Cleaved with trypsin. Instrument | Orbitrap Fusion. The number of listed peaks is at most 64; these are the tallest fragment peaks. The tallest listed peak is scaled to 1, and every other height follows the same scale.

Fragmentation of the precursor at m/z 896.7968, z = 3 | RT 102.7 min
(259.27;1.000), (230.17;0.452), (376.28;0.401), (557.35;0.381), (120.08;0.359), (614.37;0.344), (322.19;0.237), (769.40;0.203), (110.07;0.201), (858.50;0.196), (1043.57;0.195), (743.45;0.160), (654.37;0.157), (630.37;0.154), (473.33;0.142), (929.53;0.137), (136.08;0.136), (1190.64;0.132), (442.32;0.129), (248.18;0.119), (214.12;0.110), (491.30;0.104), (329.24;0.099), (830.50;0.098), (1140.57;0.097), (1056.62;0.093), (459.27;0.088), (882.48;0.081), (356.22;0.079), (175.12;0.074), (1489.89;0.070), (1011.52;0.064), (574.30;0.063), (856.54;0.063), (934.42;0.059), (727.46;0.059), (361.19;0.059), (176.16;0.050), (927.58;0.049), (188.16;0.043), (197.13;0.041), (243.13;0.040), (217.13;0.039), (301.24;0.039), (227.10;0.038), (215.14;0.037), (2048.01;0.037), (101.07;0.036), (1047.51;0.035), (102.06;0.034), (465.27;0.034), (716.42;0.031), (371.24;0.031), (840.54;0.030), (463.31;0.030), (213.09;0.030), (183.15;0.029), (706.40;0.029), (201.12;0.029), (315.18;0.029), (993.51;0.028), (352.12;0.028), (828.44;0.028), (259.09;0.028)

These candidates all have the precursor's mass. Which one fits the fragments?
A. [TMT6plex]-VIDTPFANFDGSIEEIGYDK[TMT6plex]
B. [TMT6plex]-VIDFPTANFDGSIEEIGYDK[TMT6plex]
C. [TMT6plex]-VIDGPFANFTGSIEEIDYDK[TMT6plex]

Option C: [TMT6plex]-VIDGPFANFTGSIEEIDYDK[TMT6plex]. Matching b and y ions: 6 for A, 6 for B and 15 for C.

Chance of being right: 99%
Peak assignments: {"intact tag": 230.17, "y1": 376.28, "b3": 557.35, "F immonium": 120.08, "b4": 614.37, "y4": 769.40, "b6": 858.50, "b8": 1043.57, "y3": 654.37, "b7": 929.53, "Y immonium": 136.08, "b9": 1190.64, "b2": 442.32, "y2": 491.30, "b1": 329.24, "a6": 830.50, "y7": 1140.57, "y5": 882.48, "y6": 1011.52, "IE internal": 243.13, "a1": 301.24, "IE-CO internal": 215.14, "E immonium": 102.06, "SI internal": 201.12, "y6-H2O": 993.51, "EE internal": 259.09}